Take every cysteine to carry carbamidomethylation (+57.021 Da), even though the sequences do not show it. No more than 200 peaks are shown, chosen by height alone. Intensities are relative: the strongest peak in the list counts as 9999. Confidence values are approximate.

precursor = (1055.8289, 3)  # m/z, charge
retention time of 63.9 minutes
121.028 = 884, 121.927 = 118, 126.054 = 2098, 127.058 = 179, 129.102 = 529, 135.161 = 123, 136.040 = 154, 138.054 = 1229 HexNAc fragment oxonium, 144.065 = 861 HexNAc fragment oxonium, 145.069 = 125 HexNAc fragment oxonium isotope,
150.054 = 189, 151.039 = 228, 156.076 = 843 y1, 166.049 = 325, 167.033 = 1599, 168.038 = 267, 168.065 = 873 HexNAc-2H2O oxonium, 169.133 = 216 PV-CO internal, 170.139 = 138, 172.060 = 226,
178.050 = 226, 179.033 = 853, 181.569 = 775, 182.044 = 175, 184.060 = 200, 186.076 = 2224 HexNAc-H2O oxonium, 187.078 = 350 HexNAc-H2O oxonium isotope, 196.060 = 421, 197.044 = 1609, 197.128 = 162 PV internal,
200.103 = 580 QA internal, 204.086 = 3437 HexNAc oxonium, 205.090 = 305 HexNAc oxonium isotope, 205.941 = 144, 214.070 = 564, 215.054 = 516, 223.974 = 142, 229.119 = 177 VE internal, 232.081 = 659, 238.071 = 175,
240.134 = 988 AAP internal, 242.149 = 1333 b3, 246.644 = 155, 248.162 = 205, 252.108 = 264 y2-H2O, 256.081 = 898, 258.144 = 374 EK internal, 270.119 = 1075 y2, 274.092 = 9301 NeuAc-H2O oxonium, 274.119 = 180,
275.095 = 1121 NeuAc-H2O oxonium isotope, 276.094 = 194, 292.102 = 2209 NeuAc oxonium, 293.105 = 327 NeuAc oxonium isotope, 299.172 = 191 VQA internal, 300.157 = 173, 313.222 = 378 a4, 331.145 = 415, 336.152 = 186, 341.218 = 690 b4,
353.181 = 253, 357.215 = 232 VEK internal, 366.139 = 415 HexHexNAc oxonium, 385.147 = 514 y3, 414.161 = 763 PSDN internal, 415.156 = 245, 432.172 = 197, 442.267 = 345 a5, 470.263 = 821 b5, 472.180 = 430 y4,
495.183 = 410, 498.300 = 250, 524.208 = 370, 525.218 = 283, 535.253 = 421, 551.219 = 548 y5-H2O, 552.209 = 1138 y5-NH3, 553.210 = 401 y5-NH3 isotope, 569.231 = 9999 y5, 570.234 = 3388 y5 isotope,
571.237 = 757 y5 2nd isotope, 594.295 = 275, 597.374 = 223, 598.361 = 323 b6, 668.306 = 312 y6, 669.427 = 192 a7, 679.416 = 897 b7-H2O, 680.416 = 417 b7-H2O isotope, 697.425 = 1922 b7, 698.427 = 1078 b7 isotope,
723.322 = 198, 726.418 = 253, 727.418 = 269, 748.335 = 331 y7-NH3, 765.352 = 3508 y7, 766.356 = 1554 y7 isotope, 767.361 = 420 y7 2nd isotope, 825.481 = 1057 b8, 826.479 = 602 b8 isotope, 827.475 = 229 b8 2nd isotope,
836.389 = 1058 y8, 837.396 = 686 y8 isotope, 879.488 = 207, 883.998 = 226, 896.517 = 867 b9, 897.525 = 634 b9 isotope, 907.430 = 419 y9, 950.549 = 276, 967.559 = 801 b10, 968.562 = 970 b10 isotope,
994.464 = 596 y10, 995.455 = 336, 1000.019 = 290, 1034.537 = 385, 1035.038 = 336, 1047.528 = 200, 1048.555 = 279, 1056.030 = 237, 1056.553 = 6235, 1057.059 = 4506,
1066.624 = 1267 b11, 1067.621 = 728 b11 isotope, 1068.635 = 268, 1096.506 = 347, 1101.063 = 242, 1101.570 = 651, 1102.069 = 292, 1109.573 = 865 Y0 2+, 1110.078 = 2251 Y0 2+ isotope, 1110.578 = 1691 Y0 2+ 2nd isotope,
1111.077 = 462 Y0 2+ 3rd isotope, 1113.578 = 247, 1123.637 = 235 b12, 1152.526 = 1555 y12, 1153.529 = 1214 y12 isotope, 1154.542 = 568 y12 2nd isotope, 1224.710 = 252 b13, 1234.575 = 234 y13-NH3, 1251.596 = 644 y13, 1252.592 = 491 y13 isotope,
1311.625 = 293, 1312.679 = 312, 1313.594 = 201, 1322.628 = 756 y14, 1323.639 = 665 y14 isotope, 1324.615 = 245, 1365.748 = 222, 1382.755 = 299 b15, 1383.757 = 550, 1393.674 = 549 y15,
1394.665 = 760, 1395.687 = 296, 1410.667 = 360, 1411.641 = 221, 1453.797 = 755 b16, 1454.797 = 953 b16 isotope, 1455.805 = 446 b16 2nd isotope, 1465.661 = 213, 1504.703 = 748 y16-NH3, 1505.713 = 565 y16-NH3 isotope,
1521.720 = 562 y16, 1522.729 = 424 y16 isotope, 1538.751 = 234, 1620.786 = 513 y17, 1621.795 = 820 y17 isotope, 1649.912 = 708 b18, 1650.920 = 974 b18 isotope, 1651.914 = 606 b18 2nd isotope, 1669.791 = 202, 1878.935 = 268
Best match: AGLVEKVQAAVGTSAAPVPSDNH plus O-linked sugar of composition HexNAc1Hex1NeuAc2 (+947.323 Da), site not determined
Match confidence: 90%
Observed mass: 3164.465 Da

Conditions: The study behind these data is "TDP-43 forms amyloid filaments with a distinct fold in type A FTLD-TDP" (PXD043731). This one is from Homo sapiens. Digestion of the proteins employed chymotrypsin. The spectra come from Orbitrap Eclipse, and fragmentation was by HCD.